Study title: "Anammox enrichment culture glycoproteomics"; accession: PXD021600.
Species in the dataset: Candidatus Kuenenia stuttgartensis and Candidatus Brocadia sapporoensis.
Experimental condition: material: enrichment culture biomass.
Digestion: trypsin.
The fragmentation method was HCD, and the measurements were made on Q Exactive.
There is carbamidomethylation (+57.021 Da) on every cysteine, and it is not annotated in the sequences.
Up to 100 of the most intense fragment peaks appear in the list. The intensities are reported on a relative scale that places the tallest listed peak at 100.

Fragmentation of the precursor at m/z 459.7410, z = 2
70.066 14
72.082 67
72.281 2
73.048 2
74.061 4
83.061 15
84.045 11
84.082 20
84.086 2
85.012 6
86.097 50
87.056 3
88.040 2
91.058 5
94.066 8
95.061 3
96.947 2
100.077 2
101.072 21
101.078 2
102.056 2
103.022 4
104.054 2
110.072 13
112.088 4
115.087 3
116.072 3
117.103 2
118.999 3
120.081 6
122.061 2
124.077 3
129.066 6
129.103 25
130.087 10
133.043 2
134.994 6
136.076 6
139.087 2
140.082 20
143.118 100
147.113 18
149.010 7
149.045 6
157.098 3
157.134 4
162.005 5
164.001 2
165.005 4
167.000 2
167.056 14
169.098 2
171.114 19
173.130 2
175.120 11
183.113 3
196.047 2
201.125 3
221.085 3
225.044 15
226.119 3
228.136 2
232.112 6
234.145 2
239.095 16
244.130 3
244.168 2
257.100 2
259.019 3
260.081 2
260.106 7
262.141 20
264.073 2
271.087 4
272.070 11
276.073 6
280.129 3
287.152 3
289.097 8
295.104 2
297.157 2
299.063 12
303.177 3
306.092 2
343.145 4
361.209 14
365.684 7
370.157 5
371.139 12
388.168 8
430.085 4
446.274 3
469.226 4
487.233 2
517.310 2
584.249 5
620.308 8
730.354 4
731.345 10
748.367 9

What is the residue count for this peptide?
Length: 8 residues.

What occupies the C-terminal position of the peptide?
Lysine, K.

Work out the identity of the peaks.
[(147.113, "y1 +K"), (262.141, "y2 +D"), (361.209, "y3 +V"), (620.308, "y5 +CV"), (748.367, "y6 +Q"), (171.114, "b2 +AV"), (129.103, "y1-H2O"), (130.087, "y1-NH3"), (244.130, "y2-H2O"), (730.354, "y6-H2O"), (731.345, "y6-NH3"), (365.684, "y6-H2O²⁺"), (143.118, "a2"), (388.168, "int VQC"), (487.233, "int VQCV"), (72.082, "immonium V"), (84.045, "immonium Q-NH3"), (84.082, "immonium K-NH3"), (88.040, "immonium D"), (101.072, "immonium Q"), (133.043, "immonium C(cam)")]

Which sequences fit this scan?
AVQCVVDK [high, 98%]

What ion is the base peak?
m/z 143.118 is labelled a2, which refers to the first 2 residues (AV), charge 1+, minus CO.

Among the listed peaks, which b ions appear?
b2.